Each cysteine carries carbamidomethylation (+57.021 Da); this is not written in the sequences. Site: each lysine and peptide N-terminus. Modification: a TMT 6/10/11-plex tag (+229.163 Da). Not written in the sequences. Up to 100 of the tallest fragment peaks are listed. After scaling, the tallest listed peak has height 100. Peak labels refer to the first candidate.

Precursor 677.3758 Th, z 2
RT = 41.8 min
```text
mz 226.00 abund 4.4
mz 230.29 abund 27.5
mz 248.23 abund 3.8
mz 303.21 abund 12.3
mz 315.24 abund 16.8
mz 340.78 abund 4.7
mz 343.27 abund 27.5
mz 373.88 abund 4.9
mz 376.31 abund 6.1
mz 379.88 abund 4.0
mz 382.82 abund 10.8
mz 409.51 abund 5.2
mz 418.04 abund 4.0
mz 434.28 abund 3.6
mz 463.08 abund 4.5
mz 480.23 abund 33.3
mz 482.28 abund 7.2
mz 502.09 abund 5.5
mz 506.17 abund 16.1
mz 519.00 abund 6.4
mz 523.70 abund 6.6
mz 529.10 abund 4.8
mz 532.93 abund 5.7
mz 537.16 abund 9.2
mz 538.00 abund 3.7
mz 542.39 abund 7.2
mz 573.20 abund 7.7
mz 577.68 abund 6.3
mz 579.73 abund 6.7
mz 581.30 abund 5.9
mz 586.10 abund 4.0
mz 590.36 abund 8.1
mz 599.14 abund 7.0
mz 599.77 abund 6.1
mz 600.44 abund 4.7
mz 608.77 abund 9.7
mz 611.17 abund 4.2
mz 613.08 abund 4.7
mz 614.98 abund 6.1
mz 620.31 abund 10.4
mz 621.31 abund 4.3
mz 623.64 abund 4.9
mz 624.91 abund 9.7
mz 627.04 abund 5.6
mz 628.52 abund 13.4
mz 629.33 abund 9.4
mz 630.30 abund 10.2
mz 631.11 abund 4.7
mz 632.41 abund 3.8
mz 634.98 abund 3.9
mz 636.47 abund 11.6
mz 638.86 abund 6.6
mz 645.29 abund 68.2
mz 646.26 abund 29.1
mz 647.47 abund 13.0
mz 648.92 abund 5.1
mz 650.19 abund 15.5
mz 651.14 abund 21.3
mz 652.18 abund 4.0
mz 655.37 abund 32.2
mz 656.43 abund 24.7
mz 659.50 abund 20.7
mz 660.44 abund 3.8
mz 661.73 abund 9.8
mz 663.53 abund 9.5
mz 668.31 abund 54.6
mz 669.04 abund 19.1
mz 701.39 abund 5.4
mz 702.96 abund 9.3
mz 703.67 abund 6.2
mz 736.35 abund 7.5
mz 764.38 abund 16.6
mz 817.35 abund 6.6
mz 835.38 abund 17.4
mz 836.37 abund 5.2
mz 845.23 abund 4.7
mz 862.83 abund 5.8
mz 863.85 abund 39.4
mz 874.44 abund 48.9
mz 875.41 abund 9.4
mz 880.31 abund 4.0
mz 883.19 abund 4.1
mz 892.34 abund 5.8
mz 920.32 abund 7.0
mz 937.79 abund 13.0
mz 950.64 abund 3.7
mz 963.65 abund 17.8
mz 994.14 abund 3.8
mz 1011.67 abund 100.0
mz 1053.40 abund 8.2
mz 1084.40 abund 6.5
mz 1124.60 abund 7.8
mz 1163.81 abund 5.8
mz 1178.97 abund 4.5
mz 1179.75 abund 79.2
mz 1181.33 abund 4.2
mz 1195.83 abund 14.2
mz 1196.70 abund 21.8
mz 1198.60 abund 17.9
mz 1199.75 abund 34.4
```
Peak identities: y5 (590.36), y8 (874.44), y9 (1011.67), y9(2+) (506.17), b1 (343.27), b2 (480.23), b3 (537.16), b4 (651.14), b5 (764.38), b5(2+) (382.82), b6 (835.38), b7 (963.65), b9 (1179.75), a1 (315.24), precursor-18(2+) (668.31), b3 isotope (538.00), b4 isotope (652.18), b6 isotope (836.37), y8 isotope (875.41)
Top candidate: LHGNLAQTDR, 0.99
Modified residues: only the fixed ones
Molecular formula: C54[13C]4H97N18[15N]O18
Calculated monoisotopic mass: 1352.7364 Da
Share of listed intensity explained: 38%
Bonds covered: 8 of 9
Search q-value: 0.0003
Protein match: ATP-dependent RNA helicase (PAPYR_5797, A0ABQ8UGN2)
Residues: 659-668
Observed mass: 1352.737 Da

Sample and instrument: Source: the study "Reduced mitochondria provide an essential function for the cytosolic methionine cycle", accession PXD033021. This sample is of Paratrimastix pyriformis origin. Sample details: material: cells; tmt channels: differential centrifugation subcellular fractions (LOPIT). Digestion was done with trypsin. Spectra were acquired by CID fragmentation; the instrument was Orbitrap Fusion. Fragment tolerance: 0.5 m/z.